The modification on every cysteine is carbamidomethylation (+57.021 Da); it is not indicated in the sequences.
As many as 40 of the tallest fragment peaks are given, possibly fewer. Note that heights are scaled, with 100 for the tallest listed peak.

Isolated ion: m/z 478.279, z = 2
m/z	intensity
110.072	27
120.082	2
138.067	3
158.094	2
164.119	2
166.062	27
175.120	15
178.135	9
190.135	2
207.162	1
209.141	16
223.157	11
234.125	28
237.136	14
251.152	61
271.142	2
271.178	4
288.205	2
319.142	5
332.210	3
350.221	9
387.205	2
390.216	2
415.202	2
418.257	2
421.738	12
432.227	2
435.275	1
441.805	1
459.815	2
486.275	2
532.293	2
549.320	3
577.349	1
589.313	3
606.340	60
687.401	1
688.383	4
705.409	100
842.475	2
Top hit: IHVGNFLR
Probability: 99%
Intensity explained: 81%
Bonds covered: 7 of 7
Protein: DNA-directed primase/polymerase protein (PRIMPOL, Q96LW4)
Protein's organism: Homo sapiens
Precursor neutral mass: 954.543 Da
Peak assignments: {"Imm-H": 110.072, "Imm-F": 120.082, "y(1)-NH3": 158.094, "y(1)": 175.120, "int. HV-CO": 209.141, "a(2)": 223.157, "int. HV": 237.136, "b(2)": 251.152, "int. VGN": 271.142, "y(2)-NH3": 271.178, "y(2)": 288.205, "int. GNF": 319.142, "b(3)-H2O": 332.210, "b(3)": 350.221, "y(7)++": 421.738, "int. GNFL": 432.227, "y(3)": 435.275, "y(4)-NH3": 532.293, "y(4)": 549.320, "y(5)-NH3": 589.313, "y(5)": 606.340, "y(6)-NH3": 688.383, "y(6)": 705.409, "y(7)": 842.475}

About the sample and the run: The sample analysed here came from Homo sapiens. The fragments were produced by HCD.